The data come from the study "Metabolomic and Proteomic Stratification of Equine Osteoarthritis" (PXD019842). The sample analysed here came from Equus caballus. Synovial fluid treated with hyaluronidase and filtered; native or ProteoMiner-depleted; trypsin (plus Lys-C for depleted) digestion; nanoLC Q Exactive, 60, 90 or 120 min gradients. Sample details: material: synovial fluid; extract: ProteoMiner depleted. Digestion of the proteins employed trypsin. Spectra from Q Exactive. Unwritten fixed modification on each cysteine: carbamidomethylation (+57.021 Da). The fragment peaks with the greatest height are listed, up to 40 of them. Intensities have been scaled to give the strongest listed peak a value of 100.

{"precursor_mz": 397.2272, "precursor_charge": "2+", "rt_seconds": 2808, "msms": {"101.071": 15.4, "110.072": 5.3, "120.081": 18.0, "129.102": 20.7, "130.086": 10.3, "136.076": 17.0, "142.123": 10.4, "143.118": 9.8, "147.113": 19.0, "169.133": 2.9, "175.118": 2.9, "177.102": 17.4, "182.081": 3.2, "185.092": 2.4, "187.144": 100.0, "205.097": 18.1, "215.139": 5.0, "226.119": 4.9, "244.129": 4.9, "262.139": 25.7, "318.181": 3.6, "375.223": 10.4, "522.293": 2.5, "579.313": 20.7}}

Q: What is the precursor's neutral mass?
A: 792.440 Da, i.e. (m/z − 1.00728) × 2.

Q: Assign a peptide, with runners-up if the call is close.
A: TIGFLDK
Reliability: 99%

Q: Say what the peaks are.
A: a2+ = 187.144, y2+ = 262.139, y1-H2O+ = 129.102, y5+ = 579.313, y1+ = 147.113, int. GF = 205.097, F immonium = 120.081, int. GF-CO = 177.102, y3+ = 375.223, y1-NH3+ = 130.086, b2+ = 215.139, y2-H2O+ = 244.129, int. IGF = 318.181, y4+ = 522.293